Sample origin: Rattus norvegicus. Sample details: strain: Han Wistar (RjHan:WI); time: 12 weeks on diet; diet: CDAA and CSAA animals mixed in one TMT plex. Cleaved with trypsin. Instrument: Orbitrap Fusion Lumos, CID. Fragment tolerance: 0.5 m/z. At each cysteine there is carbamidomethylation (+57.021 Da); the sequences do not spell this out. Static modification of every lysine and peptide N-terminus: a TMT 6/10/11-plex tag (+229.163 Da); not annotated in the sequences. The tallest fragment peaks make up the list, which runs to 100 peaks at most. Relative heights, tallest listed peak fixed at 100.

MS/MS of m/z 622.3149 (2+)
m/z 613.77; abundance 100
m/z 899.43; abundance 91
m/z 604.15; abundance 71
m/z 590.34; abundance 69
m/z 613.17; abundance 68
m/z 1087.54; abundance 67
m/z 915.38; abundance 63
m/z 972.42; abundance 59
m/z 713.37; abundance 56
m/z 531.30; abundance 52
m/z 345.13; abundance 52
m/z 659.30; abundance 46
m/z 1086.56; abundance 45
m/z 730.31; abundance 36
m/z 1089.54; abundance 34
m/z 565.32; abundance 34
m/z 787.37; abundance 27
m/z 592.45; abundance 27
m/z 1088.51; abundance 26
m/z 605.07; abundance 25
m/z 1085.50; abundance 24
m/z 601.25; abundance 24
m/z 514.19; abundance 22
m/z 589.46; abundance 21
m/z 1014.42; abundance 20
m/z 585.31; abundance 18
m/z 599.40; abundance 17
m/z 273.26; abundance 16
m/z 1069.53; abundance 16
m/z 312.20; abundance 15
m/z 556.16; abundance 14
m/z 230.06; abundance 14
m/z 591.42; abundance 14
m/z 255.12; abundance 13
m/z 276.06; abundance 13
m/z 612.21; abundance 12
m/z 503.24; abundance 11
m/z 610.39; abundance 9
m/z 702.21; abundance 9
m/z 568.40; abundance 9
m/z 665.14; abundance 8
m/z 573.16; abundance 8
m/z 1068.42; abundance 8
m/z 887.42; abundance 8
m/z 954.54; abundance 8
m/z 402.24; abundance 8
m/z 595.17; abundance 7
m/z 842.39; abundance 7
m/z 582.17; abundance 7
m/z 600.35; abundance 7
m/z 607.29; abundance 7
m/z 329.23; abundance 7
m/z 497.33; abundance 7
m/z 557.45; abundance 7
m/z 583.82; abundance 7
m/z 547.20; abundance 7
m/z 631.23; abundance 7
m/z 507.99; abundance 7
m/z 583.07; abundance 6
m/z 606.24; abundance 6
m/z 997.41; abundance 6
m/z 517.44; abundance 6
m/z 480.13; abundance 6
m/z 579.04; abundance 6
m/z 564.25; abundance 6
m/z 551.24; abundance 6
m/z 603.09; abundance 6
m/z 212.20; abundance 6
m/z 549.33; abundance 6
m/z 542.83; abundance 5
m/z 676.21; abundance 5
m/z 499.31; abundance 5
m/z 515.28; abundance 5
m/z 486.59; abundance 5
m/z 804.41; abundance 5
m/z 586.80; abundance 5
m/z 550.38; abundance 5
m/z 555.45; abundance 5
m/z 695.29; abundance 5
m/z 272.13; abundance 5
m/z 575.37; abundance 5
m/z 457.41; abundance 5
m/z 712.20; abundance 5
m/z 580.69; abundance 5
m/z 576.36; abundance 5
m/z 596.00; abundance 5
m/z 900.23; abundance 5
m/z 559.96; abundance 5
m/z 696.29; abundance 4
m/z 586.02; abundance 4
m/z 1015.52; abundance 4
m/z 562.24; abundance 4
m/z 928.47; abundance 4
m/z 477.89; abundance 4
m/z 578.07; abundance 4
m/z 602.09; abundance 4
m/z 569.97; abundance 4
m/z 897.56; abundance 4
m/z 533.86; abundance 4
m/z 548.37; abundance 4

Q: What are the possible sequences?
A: DGEQAGQGPR [0.99]

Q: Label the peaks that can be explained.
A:
mz,ion
255.12,y2-17
272.13,y2
312.20,y3-17
329.23,y3
345.13,b1
402.24,b2
503.24,a3
514.19,y5
515.28,y5+i
531.30,b3
585.31,y6
613.17,precursor-18(2+)
631.23,a4
659.30,b4
695.29,y7-18
713.37,y7
730.31,b5
787.37,b6
842.39,y8
887.42,a7
899.43,y9
900.23,y9+i
915.38,b7
972.42,b8
1069.53,b9